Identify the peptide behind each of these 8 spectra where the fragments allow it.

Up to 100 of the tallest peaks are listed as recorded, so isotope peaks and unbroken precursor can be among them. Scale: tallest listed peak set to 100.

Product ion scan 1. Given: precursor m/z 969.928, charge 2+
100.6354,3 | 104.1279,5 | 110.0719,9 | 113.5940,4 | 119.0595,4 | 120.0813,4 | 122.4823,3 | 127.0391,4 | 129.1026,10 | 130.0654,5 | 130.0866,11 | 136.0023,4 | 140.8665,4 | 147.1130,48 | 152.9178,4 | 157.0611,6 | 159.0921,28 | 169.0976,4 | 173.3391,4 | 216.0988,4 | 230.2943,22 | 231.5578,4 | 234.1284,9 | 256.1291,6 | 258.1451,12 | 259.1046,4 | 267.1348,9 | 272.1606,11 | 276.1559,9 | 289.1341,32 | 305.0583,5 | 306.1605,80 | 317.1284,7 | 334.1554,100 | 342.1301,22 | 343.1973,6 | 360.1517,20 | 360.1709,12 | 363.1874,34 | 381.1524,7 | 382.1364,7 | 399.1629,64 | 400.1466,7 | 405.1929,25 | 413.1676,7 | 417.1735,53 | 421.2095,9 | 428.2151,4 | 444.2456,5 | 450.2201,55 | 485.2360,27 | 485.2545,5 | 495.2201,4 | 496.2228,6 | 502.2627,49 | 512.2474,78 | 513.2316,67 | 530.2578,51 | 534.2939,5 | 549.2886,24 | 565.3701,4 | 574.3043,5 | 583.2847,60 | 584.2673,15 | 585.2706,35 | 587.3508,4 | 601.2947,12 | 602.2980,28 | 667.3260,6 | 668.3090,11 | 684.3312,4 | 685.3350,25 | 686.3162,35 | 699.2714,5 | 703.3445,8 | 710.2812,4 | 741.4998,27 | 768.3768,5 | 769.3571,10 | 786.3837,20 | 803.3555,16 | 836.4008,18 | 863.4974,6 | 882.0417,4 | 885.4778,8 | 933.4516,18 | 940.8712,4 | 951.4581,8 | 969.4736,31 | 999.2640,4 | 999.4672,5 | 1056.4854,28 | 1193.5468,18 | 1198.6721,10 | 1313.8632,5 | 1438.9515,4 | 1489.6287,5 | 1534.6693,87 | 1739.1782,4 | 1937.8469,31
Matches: {"WFAPEDHGYGTEVSSEK": "near certain"}
Peak labels: y1 147.1130; y2 276.1559; y3 363.1874; y4 450.2201; y5 549.2886; y8 836.4008; y9 999.4672; y10 1056.4854; y11 1193.5468; y14 1534.6693; y15(2+) 803.3555; b2 334.1554; b3 405.1929; b13 1489.6287; y1-18 129.1026; y1-17 130.0866; y2-18 258.1451; a2 306.1605; PED internal 342.1301; EDH internal 382.1364; APED internal 413.1676; PEDHGY internal 699.2714; imm(H) 110.0719; imm(F) 120.0813; imm(W) 159.0921

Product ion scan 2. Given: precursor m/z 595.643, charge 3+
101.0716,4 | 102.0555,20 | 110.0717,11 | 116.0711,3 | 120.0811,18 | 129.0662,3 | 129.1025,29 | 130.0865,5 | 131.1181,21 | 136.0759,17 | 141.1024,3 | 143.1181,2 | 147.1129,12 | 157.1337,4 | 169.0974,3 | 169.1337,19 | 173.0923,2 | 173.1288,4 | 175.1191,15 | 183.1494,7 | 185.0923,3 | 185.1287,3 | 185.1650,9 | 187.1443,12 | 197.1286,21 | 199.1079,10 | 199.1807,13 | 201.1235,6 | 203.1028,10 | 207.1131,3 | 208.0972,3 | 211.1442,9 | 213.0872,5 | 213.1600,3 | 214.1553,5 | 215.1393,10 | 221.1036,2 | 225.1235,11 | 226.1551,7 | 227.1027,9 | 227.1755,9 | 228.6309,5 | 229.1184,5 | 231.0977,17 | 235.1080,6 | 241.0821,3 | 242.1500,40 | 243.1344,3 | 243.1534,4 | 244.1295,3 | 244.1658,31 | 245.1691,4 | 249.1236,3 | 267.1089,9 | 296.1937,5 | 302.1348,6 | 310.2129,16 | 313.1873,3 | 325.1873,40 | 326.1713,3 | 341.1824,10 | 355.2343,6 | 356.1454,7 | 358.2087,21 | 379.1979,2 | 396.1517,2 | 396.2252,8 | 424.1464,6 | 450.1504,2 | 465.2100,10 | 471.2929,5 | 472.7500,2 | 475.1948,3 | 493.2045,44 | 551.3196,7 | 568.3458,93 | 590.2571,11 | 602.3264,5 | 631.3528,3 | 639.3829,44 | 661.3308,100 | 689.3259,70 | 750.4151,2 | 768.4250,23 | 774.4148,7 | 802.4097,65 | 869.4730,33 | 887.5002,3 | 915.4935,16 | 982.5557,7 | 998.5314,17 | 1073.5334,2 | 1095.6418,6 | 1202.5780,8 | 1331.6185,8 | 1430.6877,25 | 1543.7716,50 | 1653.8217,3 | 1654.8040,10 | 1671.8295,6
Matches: {"IQLVEEELD[Carbamidomethyl]RAQER": "long shot", "IQLVEEELDRAQE[Carbamidomethyl]R": "long shot"}
The peaks do not settle the modification site.
Peak labels (best match): y1 175.1191; y7(2+) 472.7500; y8 1073.5334; y9 1202.5780; y10 1331.6185; y11 1430.6877; y12 1543.7716; y13 1671.8295; b2 242.1500; b3 355.2343; y13-18 1653.8217; y13-17 1654.8040; b2-17 225.1235; a2 214.1553; imm(Q) 101.0716; imm(E) 102.0555; b2 13C 243.1534

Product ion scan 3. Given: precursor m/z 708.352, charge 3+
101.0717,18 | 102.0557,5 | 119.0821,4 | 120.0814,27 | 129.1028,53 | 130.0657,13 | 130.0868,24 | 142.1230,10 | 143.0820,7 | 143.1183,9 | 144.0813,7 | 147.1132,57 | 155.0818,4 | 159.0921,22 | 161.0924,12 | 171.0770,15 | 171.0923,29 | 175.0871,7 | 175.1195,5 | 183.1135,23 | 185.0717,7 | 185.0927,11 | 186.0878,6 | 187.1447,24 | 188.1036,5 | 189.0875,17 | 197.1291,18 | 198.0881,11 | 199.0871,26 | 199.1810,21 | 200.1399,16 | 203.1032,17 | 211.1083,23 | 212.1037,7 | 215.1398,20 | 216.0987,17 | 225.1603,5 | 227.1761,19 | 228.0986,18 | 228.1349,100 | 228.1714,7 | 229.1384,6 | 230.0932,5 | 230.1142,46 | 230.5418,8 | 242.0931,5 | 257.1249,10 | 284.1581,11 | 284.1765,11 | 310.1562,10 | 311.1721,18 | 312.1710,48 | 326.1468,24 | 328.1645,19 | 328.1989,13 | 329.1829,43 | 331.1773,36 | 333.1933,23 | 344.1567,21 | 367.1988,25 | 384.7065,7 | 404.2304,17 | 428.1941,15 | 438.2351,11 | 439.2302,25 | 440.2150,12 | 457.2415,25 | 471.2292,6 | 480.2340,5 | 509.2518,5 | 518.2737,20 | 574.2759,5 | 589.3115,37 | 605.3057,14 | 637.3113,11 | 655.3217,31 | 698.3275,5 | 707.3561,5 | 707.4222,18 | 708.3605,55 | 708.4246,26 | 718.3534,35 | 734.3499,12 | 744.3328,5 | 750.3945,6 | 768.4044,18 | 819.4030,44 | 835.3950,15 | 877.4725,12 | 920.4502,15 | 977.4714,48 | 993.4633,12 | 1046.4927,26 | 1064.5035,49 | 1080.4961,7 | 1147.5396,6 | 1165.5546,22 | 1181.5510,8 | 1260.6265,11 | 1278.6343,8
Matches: no peptide assigned

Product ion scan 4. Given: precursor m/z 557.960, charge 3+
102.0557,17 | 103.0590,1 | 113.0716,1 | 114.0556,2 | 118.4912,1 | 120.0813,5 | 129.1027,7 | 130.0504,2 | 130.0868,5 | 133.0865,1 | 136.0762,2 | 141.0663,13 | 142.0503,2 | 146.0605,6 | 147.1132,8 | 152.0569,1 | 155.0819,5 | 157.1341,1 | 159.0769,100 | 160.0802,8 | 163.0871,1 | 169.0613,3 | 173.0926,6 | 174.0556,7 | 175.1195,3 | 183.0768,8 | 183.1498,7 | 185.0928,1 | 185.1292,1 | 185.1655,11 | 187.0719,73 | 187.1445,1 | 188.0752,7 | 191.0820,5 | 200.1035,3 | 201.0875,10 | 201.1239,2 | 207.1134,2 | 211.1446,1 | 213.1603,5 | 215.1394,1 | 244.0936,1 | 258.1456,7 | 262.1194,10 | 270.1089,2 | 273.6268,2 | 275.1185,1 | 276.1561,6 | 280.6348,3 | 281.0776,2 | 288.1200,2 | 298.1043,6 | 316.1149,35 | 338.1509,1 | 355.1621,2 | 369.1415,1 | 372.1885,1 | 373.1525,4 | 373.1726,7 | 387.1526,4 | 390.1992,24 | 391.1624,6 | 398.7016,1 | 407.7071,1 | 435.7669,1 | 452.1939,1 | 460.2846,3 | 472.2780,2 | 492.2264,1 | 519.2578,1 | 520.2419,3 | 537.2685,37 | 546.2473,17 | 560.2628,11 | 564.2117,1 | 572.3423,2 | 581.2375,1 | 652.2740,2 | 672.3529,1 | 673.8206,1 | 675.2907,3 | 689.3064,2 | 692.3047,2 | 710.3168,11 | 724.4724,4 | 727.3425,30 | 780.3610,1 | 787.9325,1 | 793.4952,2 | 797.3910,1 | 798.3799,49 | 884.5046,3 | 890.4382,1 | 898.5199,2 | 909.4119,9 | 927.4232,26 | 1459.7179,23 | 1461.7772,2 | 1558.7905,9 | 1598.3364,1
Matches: {"IVLRLEC[Carbamidomethyl]VE[Methyl]PNC[Carbamidomethyl]R": "long shot", "IVLR[Methyl]LEC[Carbamidomethyl]VEPNC[Carbamidomethyl]R": "long shot"}
The peaks do not settle the modification site.
Peak labels (best match): y1 175.1195; y4 546.2473; y4(2+) 273.6268; y5 689.3064; y10(2+) 673.8206; y11 1459.7179; y12 1558.7905; b2 213.1603; b6 724.4724; b7 884.5046; a2 185.1655; imm(E) 102.0557; imm(E) 13C 103.0590

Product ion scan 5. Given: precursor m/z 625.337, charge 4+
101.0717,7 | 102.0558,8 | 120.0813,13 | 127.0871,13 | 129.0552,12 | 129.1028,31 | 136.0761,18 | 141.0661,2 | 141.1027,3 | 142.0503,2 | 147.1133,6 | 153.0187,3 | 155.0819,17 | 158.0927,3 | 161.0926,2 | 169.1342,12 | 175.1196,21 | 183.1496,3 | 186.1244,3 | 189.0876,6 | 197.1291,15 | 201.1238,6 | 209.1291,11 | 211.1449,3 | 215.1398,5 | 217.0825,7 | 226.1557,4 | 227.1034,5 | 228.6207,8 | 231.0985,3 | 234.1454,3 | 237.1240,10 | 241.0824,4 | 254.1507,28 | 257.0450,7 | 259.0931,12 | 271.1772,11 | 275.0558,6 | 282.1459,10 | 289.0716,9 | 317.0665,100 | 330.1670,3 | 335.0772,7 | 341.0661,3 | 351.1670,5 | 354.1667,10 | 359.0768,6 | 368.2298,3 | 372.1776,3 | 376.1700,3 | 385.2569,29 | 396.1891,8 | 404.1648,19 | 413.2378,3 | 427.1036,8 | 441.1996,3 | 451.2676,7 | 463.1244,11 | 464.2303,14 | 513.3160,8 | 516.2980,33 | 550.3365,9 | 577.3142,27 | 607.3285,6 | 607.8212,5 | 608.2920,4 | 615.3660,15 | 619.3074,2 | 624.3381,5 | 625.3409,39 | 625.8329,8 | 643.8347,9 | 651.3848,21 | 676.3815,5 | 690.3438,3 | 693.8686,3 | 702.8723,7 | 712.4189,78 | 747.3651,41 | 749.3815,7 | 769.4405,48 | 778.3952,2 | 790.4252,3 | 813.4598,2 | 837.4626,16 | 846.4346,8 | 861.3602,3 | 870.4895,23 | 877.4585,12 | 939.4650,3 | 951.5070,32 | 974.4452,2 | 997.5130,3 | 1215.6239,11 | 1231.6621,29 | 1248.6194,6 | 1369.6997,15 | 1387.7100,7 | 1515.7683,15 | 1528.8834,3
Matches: {"KGD[Carbamidomethyl]SSAEELKLATQLTGPVMPIR": "long shot", "KGDSSAEE[Carbamidomethyl]LKLATQLTGPVMPIR": "long shot", "KGDSSAE[Carbamidomethyl]ELKLATQLTGPVMPIR": "long shot"}
The peaks do not settle the modification site.
Peak labels (best match): y1 175.1196; y3 385.2569; y4 516.2980; y5 615.3660; y6 712.4189; y7 769.4405; y8 870.4895; b2 186.1244; b8 861.3602; b9 974.4452; b11 1215.6239; b12(2+) 643.8347; b13 1387.7100; b14 1515.7683; y1-17 158.0927; y2-17 271.1772; y3-17 368.2298; b13-18 1369.6997; b14-18(2+) 749.3815; precursor(4+) 625.3409; GPV internal 254.1507; EEL-18 internal 354.1667; EEL internal 372.1776; imm(Q) 101.0717; imm(E) 102.0558

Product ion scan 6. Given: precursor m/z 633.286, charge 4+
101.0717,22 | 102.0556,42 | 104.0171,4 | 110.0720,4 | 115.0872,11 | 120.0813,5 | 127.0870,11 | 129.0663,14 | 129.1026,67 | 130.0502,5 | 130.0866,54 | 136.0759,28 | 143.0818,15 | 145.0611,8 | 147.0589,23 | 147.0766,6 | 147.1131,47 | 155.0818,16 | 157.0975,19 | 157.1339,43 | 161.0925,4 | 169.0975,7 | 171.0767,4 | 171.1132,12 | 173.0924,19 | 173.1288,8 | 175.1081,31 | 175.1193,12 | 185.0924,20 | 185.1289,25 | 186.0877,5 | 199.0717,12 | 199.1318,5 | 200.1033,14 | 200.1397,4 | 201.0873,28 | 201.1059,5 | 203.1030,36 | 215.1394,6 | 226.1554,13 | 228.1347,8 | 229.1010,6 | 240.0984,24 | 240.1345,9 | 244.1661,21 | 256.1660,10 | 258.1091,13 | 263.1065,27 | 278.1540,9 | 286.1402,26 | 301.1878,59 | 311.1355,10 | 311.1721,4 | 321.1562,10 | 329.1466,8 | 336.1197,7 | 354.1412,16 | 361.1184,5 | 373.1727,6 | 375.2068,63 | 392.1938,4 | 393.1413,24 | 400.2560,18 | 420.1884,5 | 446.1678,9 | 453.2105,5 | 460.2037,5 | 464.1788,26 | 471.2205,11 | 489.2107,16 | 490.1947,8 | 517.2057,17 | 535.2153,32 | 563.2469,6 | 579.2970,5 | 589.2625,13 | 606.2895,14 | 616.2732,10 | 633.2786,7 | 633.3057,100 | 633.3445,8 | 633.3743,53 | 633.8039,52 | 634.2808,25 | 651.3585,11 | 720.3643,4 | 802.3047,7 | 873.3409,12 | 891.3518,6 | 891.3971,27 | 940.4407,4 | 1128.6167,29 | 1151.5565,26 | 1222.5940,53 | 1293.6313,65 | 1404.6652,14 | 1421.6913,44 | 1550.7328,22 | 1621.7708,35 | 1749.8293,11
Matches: {"TTTSSC[Carbamidomethyl]E[Methyl]GAAEQAAGDRGDGGHVGPK": "very likely"}
Peak labels: y1 147.1131; y2 244.1661; y3 301.1878; y4 400.2560; y7 651.3585; y12 1151.5565; y13 1222.5940; y14 1293.6313; y15 1421.6913; y16 1550.7328; y17 1621.7708; y19 1749.8293; b2 203.1030; y1-18 129.1026; y1-17 130.0866; y2-18 226.1554; y15-17 1404.6652; b2-18 185.0924; b3-18 286.1402; b4-18 373.1727; b5-18 460.2037; b9-18 891.3518; a2 175.1081; GAA internal 200.1033; AEQ-18 internal 311.1355; AEQ internal 329.1466; C[Carbamidomethyl]E[Methyl]G internal 361.1184; imm(Q) 101.0717; imm(E) 102.0556; imm(H) 110.0720; GAA internal 13C 201.1059

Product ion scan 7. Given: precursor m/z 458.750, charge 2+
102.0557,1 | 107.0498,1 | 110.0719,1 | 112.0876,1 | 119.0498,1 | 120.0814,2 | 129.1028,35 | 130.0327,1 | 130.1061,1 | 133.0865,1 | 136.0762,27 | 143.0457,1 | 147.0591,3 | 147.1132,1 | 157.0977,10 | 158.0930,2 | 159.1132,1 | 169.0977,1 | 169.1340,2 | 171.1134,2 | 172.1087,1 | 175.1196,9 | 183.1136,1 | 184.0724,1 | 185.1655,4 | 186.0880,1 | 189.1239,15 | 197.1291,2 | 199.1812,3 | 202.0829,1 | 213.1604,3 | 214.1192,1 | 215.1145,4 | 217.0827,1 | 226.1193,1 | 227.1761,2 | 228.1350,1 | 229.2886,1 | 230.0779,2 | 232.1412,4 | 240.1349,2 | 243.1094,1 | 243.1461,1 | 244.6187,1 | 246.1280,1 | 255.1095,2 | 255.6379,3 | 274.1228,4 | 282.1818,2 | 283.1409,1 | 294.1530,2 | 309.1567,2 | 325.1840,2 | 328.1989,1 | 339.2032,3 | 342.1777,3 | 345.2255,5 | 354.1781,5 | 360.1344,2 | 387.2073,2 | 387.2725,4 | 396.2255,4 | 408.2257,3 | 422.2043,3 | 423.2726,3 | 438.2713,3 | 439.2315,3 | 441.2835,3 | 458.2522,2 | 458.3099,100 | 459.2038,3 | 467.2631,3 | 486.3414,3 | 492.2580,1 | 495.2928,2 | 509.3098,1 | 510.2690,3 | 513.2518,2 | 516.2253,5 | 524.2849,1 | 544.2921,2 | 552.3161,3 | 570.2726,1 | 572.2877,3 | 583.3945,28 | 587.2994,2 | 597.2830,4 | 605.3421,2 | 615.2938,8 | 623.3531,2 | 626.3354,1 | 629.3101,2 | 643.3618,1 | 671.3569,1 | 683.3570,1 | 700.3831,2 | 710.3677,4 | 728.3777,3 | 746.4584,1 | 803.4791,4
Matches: {"GVGGAC[Propionamide]VLVA": "likely"}
Peak labels: y2 189.1239; b2 157.0977; b3 214.1192; b5 342.1777; b6 516.2253; b7 615.2938; b8 728.3777; y2-18 171.1134; b7-18 597.2830; b8-18 710.3677; a2 129.1028; a7 587.2994; a8 700.3831; GGA internal 186.0880; GGAC[Propionamide] internal 360.1344; C[Propionamide]VL internal 387.2073; a2 13C 130.1061

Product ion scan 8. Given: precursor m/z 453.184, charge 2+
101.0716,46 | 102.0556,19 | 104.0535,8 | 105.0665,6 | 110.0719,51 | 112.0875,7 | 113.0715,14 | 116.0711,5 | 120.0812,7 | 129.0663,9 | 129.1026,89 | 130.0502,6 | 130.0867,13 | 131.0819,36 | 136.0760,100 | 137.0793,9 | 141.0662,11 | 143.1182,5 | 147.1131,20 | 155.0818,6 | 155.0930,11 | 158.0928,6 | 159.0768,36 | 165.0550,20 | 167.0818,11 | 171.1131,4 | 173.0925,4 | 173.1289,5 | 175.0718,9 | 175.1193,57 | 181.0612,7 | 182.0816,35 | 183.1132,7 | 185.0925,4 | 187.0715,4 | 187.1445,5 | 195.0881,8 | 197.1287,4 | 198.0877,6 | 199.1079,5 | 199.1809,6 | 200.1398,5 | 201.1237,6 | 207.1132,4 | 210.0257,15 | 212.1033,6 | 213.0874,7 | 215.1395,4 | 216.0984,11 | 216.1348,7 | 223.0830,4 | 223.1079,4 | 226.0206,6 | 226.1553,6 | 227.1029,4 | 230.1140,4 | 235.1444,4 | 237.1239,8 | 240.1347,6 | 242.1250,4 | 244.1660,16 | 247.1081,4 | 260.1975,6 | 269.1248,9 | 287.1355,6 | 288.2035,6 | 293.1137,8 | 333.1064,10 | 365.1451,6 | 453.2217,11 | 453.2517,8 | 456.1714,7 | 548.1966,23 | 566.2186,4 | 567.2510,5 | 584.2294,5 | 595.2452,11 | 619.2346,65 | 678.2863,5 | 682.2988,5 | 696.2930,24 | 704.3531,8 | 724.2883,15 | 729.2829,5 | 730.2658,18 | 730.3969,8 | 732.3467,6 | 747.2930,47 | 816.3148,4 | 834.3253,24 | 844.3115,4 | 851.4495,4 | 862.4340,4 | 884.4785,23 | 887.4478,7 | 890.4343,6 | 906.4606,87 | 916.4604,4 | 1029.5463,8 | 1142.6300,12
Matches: {"ASQASQEY with a sodium ion in place of a proton (+21.982 Da) (unlocalised)": "very likely"}
Peak labels: y1 182.0816; y2 333.1064; y4 548.1966; y5 619.2346; y6 747.2930; y7 834.3253; b2 159.0768; b3 287.1355; b7 724.2883; y6-18 729.2829; y6-17 730.2658; y7-18 816.3148; b2-18 141.0662; b3-18 269.1248; a2 131.0819; a7 696.2930; imm(Q) 101.0716; imm(Y) 136.0760; imm(Y) 13C 137.0793

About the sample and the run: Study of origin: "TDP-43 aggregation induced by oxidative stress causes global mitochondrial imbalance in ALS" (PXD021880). Source species: Mus musculus. For digestion, trypsin was used. The spectra were recorded on Q Exactive HF. Fragment m/z values are singly charged equivalents where a charge could be assigned, and as recorded otherwise.